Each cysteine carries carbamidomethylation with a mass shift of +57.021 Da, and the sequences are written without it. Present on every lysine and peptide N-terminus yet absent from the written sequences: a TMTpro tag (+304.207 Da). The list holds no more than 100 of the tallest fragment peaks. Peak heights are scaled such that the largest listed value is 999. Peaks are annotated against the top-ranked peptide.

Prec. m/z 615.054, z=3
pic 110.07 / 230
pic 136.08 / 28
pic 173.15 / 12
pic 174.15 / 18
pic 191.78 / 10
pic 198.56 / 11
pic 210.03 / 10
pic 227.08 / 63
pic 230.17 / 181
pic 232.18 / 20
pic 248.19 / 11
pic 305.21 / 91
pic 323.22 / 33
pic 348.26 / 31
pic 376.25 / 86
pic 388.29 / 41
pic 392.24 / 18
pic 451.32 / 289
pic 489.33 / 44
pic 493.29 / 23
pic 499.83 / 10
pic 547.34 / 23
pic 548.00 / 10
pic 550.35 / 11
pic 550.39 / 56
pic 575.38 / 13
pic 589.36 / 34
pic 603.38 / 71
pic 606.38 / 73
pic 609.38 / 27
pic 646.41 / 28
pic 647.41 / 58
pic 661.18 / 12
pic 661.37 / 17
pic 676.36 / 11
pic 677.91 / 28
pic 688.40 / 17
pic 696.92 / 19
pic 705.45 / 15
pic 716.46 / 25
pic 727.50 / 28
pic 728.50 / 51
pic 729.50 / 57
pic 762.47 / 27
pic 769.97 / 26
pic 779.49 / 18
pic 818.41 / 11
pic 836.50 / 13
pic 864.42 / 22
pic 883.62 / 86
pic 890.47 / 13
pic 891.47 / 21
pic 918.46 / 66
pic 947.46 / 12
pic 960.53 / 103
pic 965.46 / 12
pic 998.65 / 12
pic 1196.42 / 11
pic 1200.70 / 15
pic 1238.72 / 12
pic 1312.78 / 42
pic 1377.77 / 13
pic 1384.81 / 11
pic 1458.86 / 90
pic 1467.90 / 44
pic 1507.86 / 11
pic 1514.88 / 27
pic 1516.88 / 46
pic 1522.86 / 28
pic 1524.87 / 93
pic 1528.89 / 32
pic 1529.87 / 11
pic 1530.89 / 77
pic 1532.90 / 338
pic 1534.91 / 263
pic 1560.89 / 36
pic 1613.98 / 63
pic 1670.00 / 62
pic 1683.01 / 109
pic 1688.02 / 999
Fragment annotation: y_1 = 451.32; y_2 = 883.62; y_3 = 998.65; y_3++ = 499.83; y_6++ = 677.91; y_7 = 1467.90; b_1 = 376.25; b_2 = 489.33; b_3 = 603.38; b_4 = 716.46; b_6 = 960.53; b_7++ = 696.92; b_7-NH3++ = 688.40; a_1 = 348.26; a_3 = 575.38; prec-NH3+++ = 609.38; tag ion = 305.21
Top candidate: ALNLEDKK - secure
PTMs: only the fixed ones
Calculated mass: 1842.1396 Da
Backbone bonds with an ion: 7 of 7
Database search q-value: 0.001
Precursor neutral mass: 1842.140 Da
Residues whose order the peaks leave open: none

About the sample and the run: The peptides come from proteins digested with trypsin. The spectra were recorded on Orbitrap Exploris 480. Multiply charged fragments may be listed at their singly charged m/z, since the data were charge-deconvoluted.